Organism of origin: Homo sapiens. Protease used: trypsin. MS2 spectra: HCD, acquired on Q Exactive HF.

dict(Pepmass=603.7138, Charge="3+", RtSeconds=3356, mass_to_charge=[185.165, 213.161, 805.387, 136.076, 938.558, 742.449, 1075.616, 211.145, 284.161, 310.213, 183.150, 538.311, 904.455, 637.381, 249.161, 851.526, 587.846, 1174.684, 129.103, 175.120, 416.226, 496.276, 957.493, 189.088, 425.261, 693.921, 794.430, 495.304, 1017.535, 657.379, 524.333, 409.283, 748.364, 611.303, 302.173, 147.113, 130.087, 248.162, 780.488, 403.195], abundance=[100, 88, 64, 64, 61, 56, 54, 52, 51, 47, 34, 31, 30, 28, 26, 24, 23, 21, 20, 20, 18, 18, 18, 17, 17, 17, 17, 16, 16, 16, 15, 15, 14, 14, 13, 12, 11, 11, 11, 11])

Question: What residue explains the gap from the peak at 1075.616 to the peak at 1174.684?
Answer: The gap amounts to 99.068; the matching residue is valine (V) at residue mass 99.068.

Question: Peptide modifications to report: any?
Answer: The answer is no.

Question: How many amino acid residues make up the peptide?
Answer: 16 amino acid residues.

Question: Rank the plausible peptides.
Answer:
* LVIPLVVHSAQKVHLR, confident

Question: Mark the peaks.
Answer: 175.120: y1; 425.261: y3; 524.333: y4; 780.488: y6; 851.526: y7; 938.558: y8; 1075.616: y9; 538.311: y9++; 1174.684: y10; 587.846: y10++; 637.381: y11++; 693.921: y12++; 742.449: y13++; 495.304: y13+++; 213.161: b2; 185.165: a2; 183.150: IP-CO internal; 211.145: IP internal; 310.213: VIP internal; 409.283: PLVV internal